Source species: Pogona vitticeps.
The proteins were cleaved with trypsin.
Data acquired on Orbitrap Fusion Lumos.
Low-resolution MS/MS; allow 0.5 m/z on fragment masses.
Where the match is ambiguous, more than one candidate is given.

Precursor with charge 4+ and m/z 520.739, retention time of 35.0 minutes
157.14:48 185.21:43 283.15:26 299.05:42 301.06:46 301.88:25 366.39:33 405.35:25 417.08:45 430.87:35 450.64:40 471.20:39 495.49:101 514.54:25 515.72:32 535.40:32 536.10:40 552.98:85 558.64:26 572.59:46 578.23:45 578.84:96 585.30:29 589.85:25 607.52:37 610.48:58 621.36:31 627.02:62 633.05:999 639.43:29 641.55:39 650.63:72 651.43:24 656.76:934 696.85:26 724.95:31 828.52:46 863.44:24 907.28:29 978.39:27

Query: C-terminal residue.
R, that is, arginine.

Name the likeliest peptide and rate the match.
1. LAYQRNDDDEEEAARER (almost certain, 99%)

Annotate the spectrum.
[(495.49, "y8++"), (552.98, "y9++"), (610.48, "y10++"), (724.95, "y12++"), (633.05, "y15+++"), (656.76, "y16+++"), (185.21, "b2"), (585.30, "y5-NH3")]

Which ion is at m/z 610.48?
m/z 610.48 is labelled y10++, which refers to the last 10 residues (DDEEEAARER), charge 2+.

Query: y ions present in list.
y8, y9, y10, y12, y15 and y16.

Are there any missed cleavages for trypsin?
2 found, after R5 and R15.

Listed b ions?
b2.